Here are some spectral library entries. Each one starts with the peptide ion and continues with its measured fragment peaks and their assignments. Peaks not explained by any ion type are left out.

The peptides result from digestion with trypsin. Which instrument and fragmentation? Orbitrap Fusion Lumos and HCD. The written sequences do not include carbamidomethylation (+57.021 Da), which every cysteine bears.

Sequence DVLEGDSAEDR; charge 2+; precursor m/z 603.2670
[175.119,102] y1
[187.107,736] a2
[215.102,441] b2
[215.139,168] LE-CO internal
[243.134,206] LE internal
[290.145,71] y2
[300.156,18] LEG internal
[310.176,19] b3-H2O
[328.186,162] b3
[415.183,15] LEGD internal
[419.188,46] y3
[429.232,21] a4
[457.229,36] b4
[487.216,26] y9-H2O++
[490.225,47] y4
[496.219,83] y9++
[577.257,249] y5
[692.284,92] y6
[731.294,27] y7-H2O
[749.305,999] y7
[860.337,134] y8-H2O
[878.347,819] y8
[991.430,496] y9
Assignment confidence: confident, 99%